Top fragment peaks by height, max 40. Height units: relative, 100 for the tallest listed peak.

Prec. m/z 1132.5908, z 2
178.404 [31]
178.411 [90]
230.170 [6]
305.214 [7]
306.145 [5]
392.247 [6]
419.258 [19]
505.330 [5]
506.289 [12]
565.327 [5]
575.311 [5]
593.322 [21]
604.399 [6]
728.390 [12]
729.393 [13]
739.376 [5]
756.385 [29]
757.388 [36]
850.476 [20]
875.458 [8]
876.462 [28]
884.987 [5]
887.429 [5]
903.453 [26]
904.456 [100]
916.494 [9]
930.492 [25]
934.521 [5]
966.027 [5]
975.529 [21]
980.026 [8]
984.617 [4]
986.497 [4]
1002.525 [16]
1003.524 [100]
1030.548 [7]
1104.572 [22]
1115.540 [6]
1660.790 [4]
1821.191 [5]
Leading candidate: (tmtpro)-SLVLQRPQTWADC(cam)VTW
Probability: 75%
Identified fragments:
  305.214 intact tag
  306.145 y2
  392.247 b1
  505.330 b2
  604.399 b3
  850.476 b12(2+)
  930.492 b13(2+)
  980.026 b14(2+)
  984.617 b6-NH3
  1030.548 b15(2+)
  1660.790 y13

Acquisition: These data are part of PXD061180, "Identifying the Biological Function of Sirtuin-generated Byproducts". Organism(s): Homo sapiens. Peptides were produced with trypsin as the protease. Which instrument and fragmentation? Orbitrap Fusion Lumos and HCD.